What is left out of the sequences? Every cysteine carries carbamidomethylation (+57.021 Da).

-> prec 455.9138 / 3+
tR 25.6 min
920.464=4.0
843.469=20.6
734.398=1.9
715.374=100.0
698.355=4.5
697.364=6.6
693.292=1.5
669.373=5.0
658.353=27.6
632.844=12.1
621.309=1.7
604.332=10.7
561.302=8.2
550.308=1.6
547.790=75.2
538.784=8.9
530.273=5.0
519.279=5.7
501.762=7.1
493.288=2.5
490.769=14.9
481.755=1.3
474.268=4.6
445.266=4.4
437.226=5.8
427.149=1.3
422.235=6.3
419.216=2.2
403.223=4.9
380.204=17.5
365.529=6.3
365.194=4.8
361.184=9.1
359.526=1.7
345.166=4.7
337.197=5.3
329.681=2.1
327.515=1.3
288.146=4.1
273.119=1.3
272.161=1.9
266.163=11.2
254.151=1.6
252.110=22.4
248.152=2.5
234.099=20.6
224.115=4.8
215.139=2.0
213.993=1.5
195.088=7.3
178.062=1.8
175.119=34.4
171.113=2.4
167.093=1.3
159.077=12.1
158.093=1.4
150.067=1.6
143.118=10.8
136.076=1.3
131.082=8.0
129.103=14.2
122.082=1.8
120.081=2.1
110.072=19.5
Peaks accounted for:
m/z 175.119: y1 +R
m/z 361.184: y3 +AD
m/z 474.268: y4 +L
m/z 561.302: y5 +S
m/z 658.353: y6 +P
m/z 329.681: y6^2+
m/z 715.374: y7 +G
m/z 843.469: y8 +K
m/z 422.235: y8^2+
m/z 490.769: y9^2+ +H
m/z 519.279: y10^2+ +G
m/z 547.790: y11^2+ +G
m/z 365.529: y11^3+
m/z 604.332: y12^2+ +I
m/z 632.844: y13^2+ +G
m/z 159.077: b2 +TG
m/z 272.161: b3 +I
m/z 403.223: b9^2+
m/z 158.093: y1-NH3
m/z 273.119: y2-NH3
m/z 697.364: y7-H2O
m/z 698.355: y7-NH3
m/z 538.784: y11-H2O^2+
m/z 254.151: b3-H2O
m/z 131.082: a2
m/z 143.118: internal GI-CO
m/z 167.093: internal GH-CO
m/z 171.113: internal GI
m/z 195.088: internal GH
m/z 252.110: internal GGH
m/z 266.163: internal HK
m/z 365.194: internal IGGH
m/z 380.204: internal GGHK
m/z 110.072: imm H
Rank 1: TGIGGHKGPSLADR
Reliability: very strong
Mods: none
Precursor mass error: +2.6 ppm
Matched intensity: 81%
Cleavages seen: 12 of 13
Organism: Homo sapiens
Residues the ladder does not order: A12-D13

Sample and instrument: Species sampled: Homo sapiens. MS/MS fragmentation: HCD.